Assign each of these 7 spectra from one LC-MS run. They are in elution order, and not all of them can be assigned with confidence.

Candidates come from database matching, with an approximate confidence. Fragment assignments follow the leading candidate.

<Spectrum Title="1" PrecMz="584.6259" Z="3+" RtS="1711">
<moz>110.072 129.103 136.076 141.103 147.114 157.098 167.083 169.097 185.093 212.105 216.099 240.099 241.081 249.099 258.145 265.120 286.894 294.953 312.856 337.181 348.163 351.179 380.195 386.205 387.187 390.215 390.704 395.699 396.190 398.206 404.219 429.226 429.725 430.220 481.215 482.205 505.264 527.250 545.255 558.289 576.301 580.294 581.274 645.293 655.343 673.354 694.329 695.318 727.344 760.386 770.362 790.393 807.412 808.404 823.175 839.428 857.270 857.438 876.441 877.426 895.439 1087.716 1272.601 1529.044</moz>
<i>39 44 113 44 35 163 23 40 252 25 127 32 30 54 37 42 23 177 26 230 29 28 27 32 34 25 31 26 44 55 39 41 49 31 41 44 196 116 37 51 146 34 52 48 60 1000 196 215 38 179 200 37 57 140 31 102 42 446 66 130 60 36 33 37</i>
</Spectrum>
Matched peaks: 147.114 -> y1 | 404.219 -> y3 | 505.264 -> y4 | 576.301 -> y5 | 673.354 -> y6 | 337.181 -> y6²⁺ | 760.386 -> y7 | 857.438 -> y8 | 429.226 -> y8²⁺ | 216.099 -> b2 | 482.205 -> b4 | 581.274 -> b5 | 695.318 -> b6 | 348.163 -> b6²⁺ | 808.404 -> b7 | 895.439 -> b8 | 129.103 -> y1-H2O | 258.145 -> y2-H2O | 386.205 -> y3-H2O | 387.187 -> y3-NH3 | 558.289 -> y5-H2O | 655.343 -> y6-H2O | 839.428 -> y8-H2O | 790.393 -> b7-H2O | 395.699 -> b7-H2O²⁺ | 396.190 -> b7-NH3²⁺ | 877.426 -> b8-H2O | 876.441 -> precursor²⁺ | 141.103 -> int PA-CO | 157.098 -> int SP-CO | 167.083 -> int SP-H2O | 169.097 -> int PA | 185.093 -> int SP | 351.179 -> int HVN | 398.206 -> int PATQ | 527.250 -> int PATQE | 110.072 -> imm(H)
Call: SQQ(deam)HVNLSPSPATQEK
Assignment confidence: 70%
Lower-ranked matches: SQQHVN(deam)LSPSPATQEK [25%]

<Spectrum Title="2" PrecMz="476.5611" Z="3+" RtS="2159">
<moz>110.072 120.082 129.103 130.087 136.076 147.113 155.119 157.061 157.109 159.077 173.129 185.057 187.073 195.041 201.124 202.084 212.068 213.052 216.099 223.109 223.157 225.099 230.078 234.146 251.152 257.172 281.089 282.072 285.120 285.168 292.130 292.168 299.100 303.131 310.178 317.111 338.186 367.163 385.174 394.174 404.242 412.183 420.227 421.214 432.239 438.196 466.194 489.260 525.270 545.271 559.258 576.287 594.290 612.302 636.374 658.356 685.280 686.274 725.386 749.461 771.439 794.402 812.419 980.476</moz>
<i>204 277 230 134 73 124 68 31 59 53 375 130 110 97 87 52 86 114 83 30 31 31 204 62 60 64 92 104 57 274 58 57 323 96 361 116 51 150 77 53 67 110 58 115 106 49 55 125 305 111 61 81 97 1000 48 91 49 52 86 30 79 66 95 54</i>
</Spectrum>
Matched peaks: 147.113 -> y1 | 310.178 -> y2 | 525.270 -> y4 | 612.302 -> y5 | 725.386 -> y6 | 812.419 -> y7 | 230.078 -> b2 | 317.111 -> b3 | 129.103 -> y1-H2O | 130.087 -> y1-NH3 | 292.168 -> y2-H2O | 420.227 -> y3-H2O | 421.214 -> y3-NH3 | 594.290 -> y5-H2O | 794.402 -> y7-H2O | 980.476 -> y9-H2O | 212.068 -> b2-H2O | 213.052 -> b2-NH3 | 299.100 -> b3-H2O | 412.183 -> b4-H2O | 685.280 -> b7-H2O | 202.084 -> a2 | 159.077 -> int GE-CO | 173.129 -> int SI-CO | 187.073 -> int GE | 201.124 -> int SI | 216.099 -> int SQ | 285.120 -> int SSQ-H2O | 292.130 -> int QY | 303.131 -> int SSQ | 466.194 -> int SSQY | 136.076 -> imm(Y)
Call: N(deam)NSIGESLSSQYK
Assignment confidence: 65%
Lower-ranked matches: NN(deam)SIGESLSSQYK [30%]

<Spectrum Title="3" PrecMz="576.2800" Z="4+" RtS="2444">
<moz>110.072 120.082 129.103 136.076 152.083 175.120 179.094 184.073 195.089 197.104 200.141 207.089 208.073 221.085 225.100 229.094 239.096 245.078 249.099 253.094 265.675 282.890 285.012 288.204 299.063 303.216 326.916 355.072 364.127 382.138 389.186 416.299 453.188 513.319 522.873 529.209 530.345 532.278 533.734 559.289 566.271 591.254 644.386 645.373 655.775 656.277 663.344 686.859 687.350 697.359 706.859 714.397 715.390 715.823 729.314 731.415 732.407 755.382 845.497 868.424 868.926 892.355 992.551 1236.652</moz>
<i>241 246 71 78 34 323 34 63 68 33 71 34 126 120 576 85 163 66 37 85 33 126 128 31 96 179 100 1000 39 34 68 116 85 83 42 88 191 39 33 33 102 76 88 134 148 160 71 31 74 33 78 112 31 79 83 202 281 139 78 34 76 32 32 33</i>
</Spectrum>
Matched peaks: 175.120 -> y1 | 303.216 -> y2 | 416.299 -> y3 | 530.345 -> y4 | 265.675 -> y4²⁺ | 645.373 -> y5 | 732.407 -> y6 | 845.497 -> y7 | 992.551 -> y8 | 687.350 -> y11²⁺ | 868.926 -> y14²⁺ | 225.100 -> b2 | 453.188 -> b4 | 566.271 -> b5 | 533.734 -> b9²⁺ | 591.254 -> b10²⁺ | 655.775 -> b11²⁺ | 729.314 -> b12²⁺ | 200.141 -> y3-NH3²⁺ | 513.319 -> y4-NH3 | 714.397 -> y6-H2O | 715.390 -> y6-NH3 | 207.089 -> b2-H2O | 197.104 -> a2 | 229.094 -> int NN | 245.078 -> int DE | 253.094 -> int HD | 364.127 -> int EHD-H2O | 382.138 -> int EHD | 529.209 -> int FEHD | 110.072 -> imm(H) | 120.082 -> imm(F) | 656.277 -> b11²⁺ isotope
Call: SHNNLSFEHDEFLSN(deam)NLKR
Assignment confidence: 99%
Intensity explained: 55%

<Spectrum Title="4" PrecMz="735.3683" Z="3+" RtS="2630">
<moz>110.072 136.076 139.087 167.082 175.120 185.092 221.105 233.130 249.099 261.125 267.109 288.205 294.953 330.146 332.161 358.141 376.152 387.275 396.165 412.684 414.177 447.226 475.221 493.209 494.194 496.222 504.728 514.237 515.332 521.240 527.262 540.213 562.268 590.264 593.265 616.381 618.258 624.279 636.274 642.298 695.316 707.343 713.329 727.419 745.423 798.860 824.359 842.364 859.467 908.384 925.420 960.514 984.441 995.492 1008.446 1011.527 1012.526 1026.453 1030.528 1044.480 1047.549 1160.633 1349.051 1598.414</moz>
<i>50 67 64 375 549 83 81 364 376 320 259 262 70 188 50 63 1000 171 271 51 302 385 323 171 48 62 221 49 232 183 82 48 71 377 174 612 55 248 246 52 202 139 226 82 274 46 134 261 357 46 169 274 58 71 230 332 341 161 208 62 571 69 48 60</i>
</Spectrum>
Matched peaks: 175.120 -> y1 | 288.205 -> y2 | 387.275 -> y3 | 515.332 -> y4 | 616.381 -> y5 | 745.423 -> y6 | 859.467 -> y7 | 960.514 -> y8 | 1047.549 -> y9 | 1160.633 -> y10 | 267.109 -> b2 | 414.177 -> b3 | 527.262 -> b4 | 642.298 -> b5 | 713.329 -> b6 | 727.419 -> y6-H2O | 1030.528 -> y9-NH3 | 249.099 -> b2-H2O | 396.165 -> b3-H2O | 624.279 -> b5-H2O | 695.316 -> b6-H2O | 824.359 -> b7-H2O | 412.684 -> b7-H2O²⁺ | 1026.453 -> b9-H2O | 447.226 -> int FIDA | 110.072 -> imm(H)
Call: EHFIDAETTLSTNETQVIR
Assignment confidence: 99%
Intensity explained: 49%

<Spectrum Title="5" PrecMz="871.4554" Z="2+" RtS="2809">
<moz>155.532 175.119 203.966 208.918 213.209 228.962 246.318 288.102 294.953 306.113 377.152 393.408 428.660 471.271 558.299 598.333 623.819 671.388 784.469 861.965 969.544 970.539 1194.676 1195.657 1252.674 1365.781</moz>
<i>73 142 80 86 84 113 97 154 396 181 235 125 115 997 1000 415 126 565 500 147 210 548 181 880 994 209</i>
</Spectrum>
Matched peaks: 175.119 -> y1 | 471.271 -> y5 | 558.299 -> y6 | 671.388 -> y7 | 784.469 -> y8 | 970.539 -> y10 | 1195.657 -> y13 | 598.333 -> y13²⁺ | 1252.674 -> y14 | 1365.781 -> y15 | 306.113 -> b3 | 377.152 -> b4 | 288.102 -> b3-H2O
Call: SSMALGPGAGQ(deam)LLSPGAAR
Assignment confidence: 99%
Intensity explained: 79%

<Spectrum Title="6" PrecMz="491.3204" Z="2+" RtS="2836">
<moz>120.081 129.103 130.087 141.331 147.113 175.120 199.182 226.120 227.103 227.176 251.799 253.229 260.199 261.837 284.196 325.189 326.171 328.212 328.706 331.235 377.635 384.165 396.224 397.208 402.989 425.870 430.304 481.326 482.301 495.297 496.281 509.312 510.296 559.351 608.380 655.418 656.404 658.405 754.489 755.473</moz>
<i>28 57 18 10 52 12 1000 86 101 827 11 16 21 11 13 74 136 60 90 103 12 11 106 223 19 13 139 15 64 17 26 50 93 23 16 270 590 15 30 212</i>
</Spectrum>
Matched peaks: 147.113 -> y1 | 260.199 -> y2 | 331.235 -> y3 | 430.304 -> y4 | 559.351 -> y5 | 656.404 -> y6 | 328.706 -> y6²⁺ | 755.473 -> y7 | 227.176 -> b2 | 129.103 -> y1-H2O | 130.087 -> y1-NH3 | 199.182 -> a2 | 227.103 -> int PQ(deam) | 326.171 -> int VPQ(deam) | 397.208 -> int PQ(deam)VA | 510.296 -> int PQ(deam)VAI
Call: LLVPQ(deam)VAIK
Assignment confidence: 99%
Intensity explained: 79%

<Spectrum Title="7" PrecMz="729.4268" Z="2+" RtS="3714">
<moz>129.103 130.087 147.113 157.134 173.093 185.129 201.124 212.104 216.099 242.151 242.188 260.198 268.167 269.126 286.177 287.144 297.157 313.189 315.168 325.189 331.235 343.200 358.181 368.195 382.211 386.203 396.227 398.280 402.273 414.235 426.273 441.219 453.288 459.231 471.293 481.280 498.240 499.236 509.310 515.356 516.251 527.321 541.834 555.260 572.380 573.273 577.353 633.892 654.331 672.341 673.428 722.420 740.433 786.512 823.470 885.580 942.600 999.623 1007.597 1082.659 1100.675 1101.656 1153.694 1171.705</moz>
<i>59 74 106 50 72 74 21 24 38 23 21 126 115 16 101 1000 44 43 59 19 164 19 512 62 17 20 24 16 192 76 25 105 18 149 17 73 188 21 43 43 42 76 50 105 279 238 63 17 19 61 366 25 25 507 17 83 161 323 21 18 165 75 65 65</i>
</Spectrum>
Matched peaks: 147.113 -> y1 | 260.198 -> y2 | 331.235 -> y3 | 402.273 -> y4 | 515.356 -> y5 | 572.380 -> y6 | 673.428 -> y7 | 786.512 -> y8 | 885.580 -> y9 | 942.600 -> y10 | 999.623 -> y11 | 1100.675 -> y12 | 1171.705 -> y13 | 287.144 -> b2 | 358.181 -> b3 | 459.231 -> b4 | 516.251 -> b5 | 573.273 -> b6 | 672.341 -> b7 | 129.103 -> y1-H2O | 130.087 -> y1-NH3 | 242.188 -> y2-H2O | 1082.659 -> y12-H2O | 541.834 -> y12-H2O²⁺ | 1153.694 -> y13-H2O | 577.353 -> y13-H2O²⁺ | 633.892 -> y14-H2O²⁺ | 441.219 -> b4-H2O | 498.240 -> b5-H2O | 555.260 -> b6-H2O | 654.331 -> b7-H2O | 157.134 -> int IA-CO | 173.093 -> int AT | 185.129 -> int IA | 216.099 -> int TGG | 242.151 -> int GLA | 268.167 -> int IAT-H2O | 286.177 -> int IAT | 313.189 -> int GLAA | 315.168 -> int TGGV | 343.200 -> int IATG
Call: (ac)-MIATGGVITGLAALK
Assignment confidence: 99%
Intensity explained: 88%

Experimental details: The specimen is from Homo sapiens. Digested with trypsin. Fragment ions were generated by HCD.